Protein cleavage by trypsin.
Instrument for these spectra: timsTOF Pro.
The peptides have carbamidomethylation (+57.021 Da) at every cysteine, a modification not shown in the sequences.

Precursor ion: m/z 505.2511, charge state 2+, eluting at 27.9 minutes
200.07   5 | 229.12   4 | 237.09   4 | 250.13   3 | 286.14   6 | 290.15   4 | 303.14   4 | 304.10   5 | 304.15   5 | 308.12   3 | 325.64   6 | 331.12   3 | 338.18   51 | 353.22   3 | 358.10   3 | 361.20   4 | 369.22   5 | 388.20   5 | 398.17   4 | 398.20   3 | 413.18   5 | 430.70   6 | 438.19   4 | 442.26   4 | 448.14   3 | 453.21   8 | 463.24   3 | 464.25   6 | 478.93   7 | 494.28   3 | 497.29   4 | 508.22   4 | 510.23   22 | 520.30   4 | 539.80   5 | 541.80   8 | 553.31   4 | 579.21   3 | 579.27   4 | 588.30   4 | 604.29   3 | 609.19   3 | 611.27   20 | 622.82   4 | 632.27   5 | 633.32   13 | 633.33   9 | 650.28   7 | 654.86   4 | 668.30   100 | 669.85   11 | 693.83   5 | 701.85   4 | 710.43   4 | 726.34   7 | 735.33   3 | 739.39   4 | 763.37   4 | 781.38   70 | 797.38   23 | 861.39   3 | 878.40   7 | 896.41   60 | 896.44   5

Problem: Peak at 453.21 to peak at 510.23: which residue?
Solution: A difference of 57.02 is observed; it matches glycine (G), residue mass 57.02.

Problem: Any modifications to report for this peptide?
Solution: No, nothing to report.

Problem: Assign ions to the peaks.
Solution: 338.18: y2 +YR; 453.21: y3 +D; 510.23: y4 +G; 611.27: y5 +T; 668.30: y6 +G; 781.38: y7 +L; 896.41: y8 +D; 229.12: b2 +LD; 650.28: y6-H2O; 763.37: y7-H2O; 878.40: y8-H2O; 286.14: int(DLG); 331.12: int(GTGD)

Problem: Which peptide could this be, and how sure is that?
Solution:
- LDLGTGDYR | high
Another precursor seems to contribute: LVAFDTTSR (2+), giving 579.27: y5; 726.34: y6; 797.38: y7; 896.44: y8